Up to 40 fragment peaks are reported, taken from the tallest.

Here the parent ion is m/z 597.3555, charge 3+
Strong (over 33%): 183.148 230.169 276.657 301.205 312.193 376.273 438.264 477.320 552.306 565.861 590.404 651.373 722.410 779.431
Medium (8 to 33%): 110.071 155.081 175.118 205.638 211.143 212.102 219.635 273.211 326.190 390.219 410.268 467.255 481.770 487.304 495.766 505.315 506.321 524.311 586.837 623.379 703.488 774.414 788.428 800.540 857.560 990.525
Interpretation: [TMT6plex]-AHNVAGPGGPIITK[TMT6plex]
Match confidence: probable
Chemical formula: C75[13C]8H138N20[15N]2O21
Monoisotopic mass: 1789.0616 Da
Explained intensity: 83%
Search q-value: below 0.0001
Protein's organism: Rattus norvegicus
Stretches of unproven order: P7-G8
Peak identities:
m/z 376.273: y1
m/z 477.320: y2
m/z 590.404: y3
m/z 703.488: y4
m/z 800.540: y5
m/z 857.560: y6
m/z 506.321: y8^2
m/z 301.205: b1
m/z 438.264: b2
m/z 219.635: b2^2
m/z 552.306: b3
m/z 276.657: b3^2
m/z 651.373: b4
m/z 326.190: b4^2
m/z 722.410: b5
m/z 779.431: b6
m/z 390.219: b6^2
m/z 467.255: b8^2
m/z 990.525: b9
m/z 495.766: b9^2
m/z 273.211: a1
m/z 410.268: a2
m/z 524.311: a3
m/z 623.379: a4
m/z 155.081: internal GP
m/z 183.148: internal PI-CO
m/z 211.143: internal PI
m/z 212.102: internal GPG
m/z 110.071: immonium H
m/z 230.169: intact tag

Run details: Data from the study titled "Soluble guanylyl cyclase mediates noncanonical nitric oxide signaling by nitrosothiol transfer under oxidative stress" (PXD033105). The study's record names Mus musculus and Rattus norvegicus. The digestion used trypsin. The peptides were measured on Q Exactive HF.